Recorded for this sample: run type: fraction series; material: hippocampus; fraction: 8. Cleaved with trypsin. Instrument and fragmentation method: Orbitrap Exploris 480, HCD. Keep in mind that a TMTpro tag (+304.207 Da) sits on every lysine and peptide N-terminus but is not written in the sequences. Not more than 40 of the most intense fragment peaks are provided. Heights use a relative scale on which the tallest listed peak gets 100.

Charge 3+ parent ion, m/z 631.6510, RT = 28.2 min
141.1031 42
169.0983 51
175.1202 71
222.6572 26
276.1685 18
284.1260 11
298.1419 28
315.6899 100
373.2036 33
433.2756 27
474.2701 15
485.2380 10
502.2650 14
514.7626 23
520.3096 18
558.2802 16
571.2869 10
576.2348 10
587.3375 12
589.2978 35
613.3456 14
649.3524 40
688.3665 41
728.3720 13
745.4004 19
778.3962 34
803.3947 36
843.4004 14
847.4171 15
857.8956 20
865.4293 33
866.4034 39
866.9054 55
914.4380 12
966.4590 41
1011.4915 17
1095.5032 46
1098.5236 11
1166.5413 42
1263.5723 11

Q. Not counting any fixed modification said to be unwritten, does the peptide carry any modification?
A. No reportable modification.

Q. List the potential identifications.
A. QSEESPADDGELRR
Est. probability: 99%

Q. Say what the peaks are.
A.
175.1202: y1
222.6572: y3++
315.6899: y5++
745.4004: y6
373.2036: y6++
514.7626: y9++
558.2802: y10++
433.2756: b1
520.3096: b2
649.3524: b3
778.3962: b4
865.4293: b5
1263.5723: b9
613.3456: y5-NH3
728.3720: y6-NH3
843.4004: y7-NH3
914.4380: y8-NH3
1011.4915: y9-NH3
1098.5236: y10-NH3
847.4171: b5-H2O
141.1031: internal PA-CO
169.0983: internal PA
284.1260: internal PAD

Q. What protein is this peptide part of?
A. Transcriptional regulator ATRX (Atrx, Q61687), residues 1286 to 1299.

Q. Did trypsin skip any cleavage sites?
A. Uncut after R13; total 1.

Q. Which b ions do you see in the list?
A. b1, b2, b3, b4, b5 and b9.

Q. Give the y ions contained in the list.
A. y1, y3, y5, y6, y9 and y10.